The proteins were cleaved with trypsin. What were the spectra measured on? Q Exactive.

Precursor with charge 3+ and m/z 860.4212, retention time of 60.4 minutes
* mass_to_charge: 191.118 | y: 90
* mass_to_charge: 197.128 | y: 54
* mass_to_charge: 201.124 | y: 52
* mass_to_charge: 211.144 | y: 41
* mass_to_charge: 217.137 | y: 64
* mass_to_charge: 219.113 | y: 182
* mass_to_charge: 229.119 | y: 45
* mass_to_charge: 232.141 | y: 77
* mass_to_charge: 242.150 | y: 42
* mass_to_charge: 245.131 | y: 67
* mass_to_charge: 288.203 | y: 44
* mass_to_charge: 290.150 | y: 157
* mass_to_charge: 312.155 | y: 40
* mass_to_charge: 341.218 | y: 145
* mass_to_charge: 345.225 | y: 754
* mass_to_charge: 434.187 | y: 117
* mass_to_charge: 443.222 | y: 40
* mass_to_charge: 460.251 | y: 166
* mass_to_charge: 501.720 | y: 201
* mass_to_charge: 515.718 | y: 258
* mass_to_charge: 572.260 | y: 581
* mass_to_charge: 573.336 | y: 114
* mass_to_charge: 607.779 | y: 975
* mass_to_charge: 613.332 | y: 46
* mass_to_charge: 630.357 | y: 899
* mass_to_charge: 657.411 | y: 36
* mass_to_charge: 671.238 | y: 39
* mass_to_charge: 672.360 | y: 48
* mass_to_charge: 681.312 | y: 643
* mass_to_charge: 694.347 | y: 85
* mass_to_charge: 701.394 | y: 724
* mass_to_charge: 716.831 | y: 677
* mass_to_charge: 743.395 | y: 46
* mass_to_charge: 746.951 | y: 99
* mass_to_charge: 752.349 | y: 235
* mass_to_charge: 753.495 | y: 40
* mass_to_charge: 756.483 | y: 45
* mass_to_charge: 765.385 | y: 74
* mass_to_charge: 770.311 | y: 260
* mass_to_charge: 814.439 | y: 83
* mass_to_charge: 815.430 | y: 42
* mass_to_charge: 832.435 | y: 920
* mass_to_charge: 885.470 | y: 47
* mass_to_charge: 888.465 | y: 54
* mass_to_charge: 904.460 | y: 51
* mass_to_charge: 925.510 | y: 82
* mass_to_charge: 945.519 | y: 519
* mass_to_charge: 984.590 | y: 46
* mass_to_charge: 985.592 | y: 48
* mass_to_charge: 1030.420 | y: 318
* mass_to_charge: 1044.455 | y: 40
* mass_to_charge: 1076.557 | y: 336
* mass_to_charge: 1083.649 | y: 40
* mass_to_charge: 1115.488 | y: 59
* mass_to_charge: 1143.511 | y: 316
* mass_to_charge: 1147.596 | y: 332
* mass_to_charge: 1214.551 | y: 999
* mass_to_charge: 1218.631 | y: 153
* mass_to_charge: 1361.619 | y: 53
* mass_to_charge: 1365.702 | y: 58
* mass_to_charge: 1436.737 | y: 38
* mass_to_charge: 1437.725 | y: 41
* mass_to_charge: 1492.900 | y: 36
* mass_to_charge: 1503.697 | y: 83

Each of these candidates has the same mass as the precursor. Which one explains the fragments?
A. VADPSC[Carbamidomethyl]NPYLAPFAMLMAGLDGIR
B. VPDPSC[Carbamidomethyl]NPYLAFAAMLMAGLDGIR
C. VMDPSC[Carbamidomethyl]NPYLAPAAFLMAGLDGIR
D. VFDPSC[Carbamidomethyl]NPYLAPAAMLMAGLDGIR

Option: B; peptide: VPDPSC[Carbamidomethyl]NPYLAFAAMLMAGLDGIR. Matched b and y ions stand at 11 for A, 21 for B, 9 for C and 13 for D.

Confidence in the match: 90%
Competing matches: PVDPSC[Carbamidomethyl]NPYLAFAAMLMAGLDGIR [5%]
Annotated peaks for the first candidate:
1214.551 b(11)+
832.435 y(8)+
630.357 y(6)+
345.225 y(3)+
701.394 y(7)+
945.519 y(9)+
1076.557 y(10)+
1147.596 y(11)+
1030.420 b(9)+
1143.511 b(10)+
770.311 b(7)+
219.113 internal-AF
460.251 y(4)+
290.150 internal-AFA
1218.631 y(12)+
573.336 y(5)+
191.118 internal-AF-CO
1503.697 b(14)+
245.131 internal-ML
217.137 internal-ML-CO
1365.702 y(13)+
197.128 b(2)+
1361.619 b(12)+
201.124 internal-LD-CO
613.332 y(6)-NH3+
229.119 internal-LD
288.203 y(2)+
242.150 internal-AGL
312.155 b(3)+
443.222 y(4)-NH3+
1436.737 y(14)+